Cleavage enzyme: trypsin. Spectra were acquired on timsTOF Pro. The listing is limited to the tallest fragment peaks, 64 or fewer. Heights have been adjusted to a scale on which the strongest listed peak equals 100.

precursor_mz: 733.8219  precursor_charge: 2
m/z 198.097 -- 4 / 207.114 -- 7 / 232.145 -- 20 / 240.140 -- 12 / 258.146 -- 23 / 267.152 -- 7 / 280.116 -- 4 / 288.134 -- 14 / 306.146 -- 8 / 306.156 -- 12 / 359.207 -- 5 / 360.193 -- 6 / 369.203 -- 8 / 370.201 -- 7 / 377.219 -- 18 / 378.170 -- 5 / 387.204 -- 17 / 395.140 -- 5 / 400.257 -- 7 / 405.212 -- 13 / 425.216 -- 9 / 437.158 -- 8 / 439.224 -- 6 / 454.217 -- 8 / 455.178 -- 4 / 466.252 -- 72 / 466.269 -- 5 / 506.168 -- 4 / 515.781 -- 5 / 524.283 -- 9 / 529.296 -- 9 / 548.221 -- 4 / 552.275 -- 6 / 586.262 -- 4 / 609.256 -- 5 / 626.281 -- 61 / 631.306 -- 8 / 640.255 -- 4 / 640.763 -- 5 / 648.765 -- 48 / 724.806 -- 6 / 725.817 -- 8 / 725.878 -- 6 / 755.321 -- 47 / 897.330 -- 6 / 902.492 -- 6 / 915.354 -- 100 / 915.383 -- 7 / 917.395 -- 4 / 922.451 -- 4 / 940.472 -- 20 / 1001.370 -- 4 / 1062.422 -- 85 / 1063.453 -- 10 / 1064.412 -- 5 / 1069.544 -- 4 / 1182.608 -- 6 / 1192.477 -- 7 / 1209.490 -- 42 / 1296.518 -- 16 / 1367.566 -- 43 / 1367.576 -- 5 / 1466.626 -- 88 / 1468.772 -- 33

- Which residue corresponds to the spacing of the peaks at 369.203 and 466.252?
  Gap of 97.049 observed, consistent with residue mass 97.053 for proline (P).

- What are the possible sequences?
  VASFFC(cam)EC(cam)PHGR - 0.99

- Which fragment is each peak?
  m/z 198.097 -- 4 ? / 207.114 -- 7 ? / 232.145 -- 20 y2 / 240.140 -- 12 ? / 258.146 -- 23 b3 / 267.152 -- 7 ? / 280.116 -- 4 ? / 288.134 -- 14 ASF-H2O internal / 306.146 -- 8 ASF internal / 306.156 -- 12 ? / 359.207 -- 5 ? / 360.193 -- 6 ? / 369.203 -- 8 y3 / 370.201 -- 7 ? / 377.219 -- 18 a4 / 378.170 -- 5 y6^2+ / 387.204 -- 17 b4-H2O / 395.140 -- 5 ? / 400.257 -- 7 ? / 405.212 -- 13 b4 / 425.216 -- 9 ? / 437.158 -- 8 ? / 439.224 -- 6 ? / 454.217 -- 8 ? / 455.178 -- 4 ? / 466.252 -- 72 y4 / 466.269 -- 5 ? / 506.168 -- 4 ? / 515.781 -- 5 ? / 524.283 -- 9 a5 / 529.296 -- 9 ? / 548.221 -- 4 ? / 552.275 -- 6 b5 / 586.262 -- 4 ? / 609.256 -- 5 y5-NH3 / 626.281 -- 61 y5 / 631.306 -- 8 ? / 640.255 -- 4 y10-NH3^2+ / 640.763 -- 5 ? / 648.765 -- 48 y10^2+ / 724.806 -- 6 p-H2O^2+ / 725.817 -- 8 ? / 725.878 -- 6 ? / 755.321 -- 47 y6 / 897.330 -- 6 y7-H2O / 902.492 -- 6 ? / 915.354 -- 100 y7 / 915.383 -- 7 ? / 917.395 -- 4 ? / 922.451 -- 4 ? / 940.472 -- 20 ? / 1001.370 -- 4 b8 / 1062.422 -- 85 y8 / 1063.453 -- 10 ? / 1064.412 -- 5 ? / 1069.544 -- 4 ? / 1182.608 -- 6 ? / 1192.477 -- 7 y9-NH3 / 1209.490 -- 42 y9 / 1296.518 -- 16 y10 / 1367.566 -- 43 y11 / 1367.576 -- 5 ? / 1466.626 -- 88 p / 1468.772 -- 33 ?

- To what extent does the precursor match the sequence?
  The computed m/z is 733.8188; the error is therefore +4.2 ppm.

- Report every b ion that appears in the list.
  b3, b4, b5 and b8.

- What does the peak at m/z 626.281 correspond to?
  You are looking at y5 at m/z 626.281, which corresponds to the last 5 residues (CPHGR), charge 1+.

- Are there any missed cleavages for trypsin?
  No, none.